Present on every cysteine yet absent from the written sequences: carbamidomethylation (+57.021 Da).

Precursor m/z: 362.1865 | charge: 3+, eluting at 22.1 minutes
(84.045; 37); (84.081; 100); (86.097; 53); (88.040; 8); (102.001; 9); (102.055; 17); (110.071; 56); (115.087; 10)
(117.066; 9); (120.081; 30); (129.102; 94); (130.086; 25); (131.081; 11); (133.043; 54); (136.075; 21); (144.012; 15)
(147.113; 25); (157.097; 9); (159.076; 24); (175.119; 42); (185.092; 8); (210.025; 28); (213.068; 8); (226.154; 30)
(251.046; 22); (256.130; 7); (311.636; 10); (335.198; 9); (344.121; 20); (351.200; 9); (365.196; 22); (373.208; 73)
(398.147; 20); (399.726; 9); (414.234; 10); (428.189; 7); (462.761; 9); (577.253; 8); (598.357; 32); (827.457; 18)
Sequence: CPSAAPKPEK, 99%
Modifications: only the fixed ones
Elemental formula: C46H77N13O15S
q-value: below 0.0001
Taxon: Mus musculus
Measured neutral mass: 1083.538 Da
Assignments:
(84.045; 37) "immonium E-H2O"; (84.081; 100) "immonium K-NH3"; (86.097; 53) "?"; (88.040; 8) "?"; (102.001; 9) "?"; (102.055; 17) "immonium E"; (110.071; 56) "?"; (115.087; 10) "?"
(117.066; 9) "?"; (120.081; 30) "?"; (129.102; 94) "y1-H2O"; (130.086; 25) "y1-NH3"; (131.081; 11) "?"; (133.043; 54) "a1"; (136.075; 21) "?"; (144.012; 15) "?"
(147.113; 25) "y1"; (157.097; 9) "?"; (159.076; 24) "?"; (175.119; 42) "?"; (185.092; 8) "?"; (210.025; 28) "?"; (213.068; 8) "?"; (226.154; 30) "?"
(251.046; 22) "?"; (256.130; 7) "internal PSA"; (311.636; 10) "?"; (335.198; 9) "y6^2"; (344.121; 20) "?"; (351.200; 9) "?"; (365.196; 22) "?"; (373.208; 73) "y3"
(398.147; 20) "b4-H2O"; (399.726; 9) "?"; (414.234; 10) "y8^2"; (428.189; 7) "?"; (462.761; 9) "y9^2"; (577.253; 8) "?"; (598.357; 32) "y5"; (827.457; 18) "y8"

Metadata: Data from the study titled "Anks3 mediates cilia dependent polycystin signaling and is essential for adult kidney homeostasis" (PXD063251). The sample originates from Mus musculus. Conditions of this sample: strain: Pkd1 flox/flox; Pax8rtTA; TetOCre; material: primary kidney cell culture; extract: anti-Anks3 immunoprecipitate, 75 kDa gel band. Peptides were produced with trypsin as the protease. Spectra were acquired on Q Exactive Plus.